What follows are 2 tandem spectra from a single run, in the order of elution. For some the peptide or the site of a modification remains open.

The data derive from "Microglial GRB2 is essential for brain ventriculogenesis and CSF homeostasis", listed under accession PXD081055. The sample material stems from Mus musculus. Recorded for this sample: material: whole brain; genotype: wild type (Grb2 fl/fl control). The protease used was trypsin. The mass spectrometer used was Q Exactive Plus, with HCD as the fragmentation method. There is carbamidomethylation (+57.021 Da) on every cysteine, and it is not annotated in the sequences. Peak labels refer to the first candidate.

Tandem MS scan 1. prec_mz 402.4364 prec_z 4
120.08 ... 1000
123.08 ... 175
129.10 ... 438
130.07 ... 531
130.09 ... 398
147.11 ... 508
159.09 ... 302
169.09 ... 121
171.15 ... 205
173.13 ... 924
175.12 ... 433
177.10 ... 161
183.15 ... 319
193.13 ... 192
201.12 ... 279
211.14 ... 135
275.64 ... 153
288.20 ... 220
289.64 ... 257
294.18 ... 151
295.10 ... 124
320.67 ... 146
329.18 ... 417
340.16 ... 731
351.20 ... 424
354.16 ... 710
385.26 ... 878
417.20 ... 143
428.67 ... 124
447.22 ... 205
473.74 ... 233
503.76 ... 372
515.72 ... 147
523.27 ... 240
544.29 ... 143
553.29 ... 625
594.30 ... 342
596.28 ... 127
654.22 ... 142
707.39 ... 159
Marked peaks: 147.11 is y1, 294.18 is y2, 351.20 is y3, 201.12 is b2, 329.18 is b3, 129.10 is y1-H2O, 130.09 is y1-NH3, 173.13 is a2, 120.08 is imm(F), 159.09 is imm(W)
Matches:
- SIQFVDWCPTGFK with a sodium ion in place of a proton (+21.982 Da) (unlocalised) [possible]

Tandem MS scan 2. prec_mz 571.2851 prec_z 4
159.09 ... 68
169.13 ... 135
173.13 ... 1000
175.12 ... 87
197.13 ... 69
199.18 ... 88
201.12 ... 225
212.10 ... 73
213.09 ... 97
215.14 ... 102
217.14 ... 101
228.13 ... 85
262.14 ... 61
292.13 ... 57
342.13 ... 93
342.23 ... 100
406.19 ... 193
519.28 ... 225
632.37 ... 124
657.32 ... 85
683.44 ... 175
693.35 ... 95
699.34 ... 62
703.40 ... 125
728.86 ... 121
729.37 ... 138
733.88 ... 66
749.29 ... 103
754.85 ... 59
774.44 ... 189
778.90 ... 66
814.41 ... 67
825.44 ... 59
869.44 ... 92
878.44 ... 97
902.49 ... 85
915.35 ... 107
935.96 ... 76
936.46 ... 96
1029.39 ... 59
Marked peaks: 262.14 is y2, 406.19 is y4, 519.28 is y5, 632.37 is y6, 703.40 is y7, 774.44 is y8, 902.49 is y9, 878.44 is y18^2+, 935.96 is y19^2+, 201.12 is b2, 749.29 is b7, 869.44 is y18-H2O^2+, 173.13 is a2, 212.10 is internal NP, 213.09 is internal PD, 228.13 is internal IN, 292.13 is internal AYG, 936.46 is y19^2+ 13C
Matches:
- SINPDEAVAYGAAVQAAILSGDK with a sodium ion in place of a proton (+21.982 Da); the site is not settled [probable]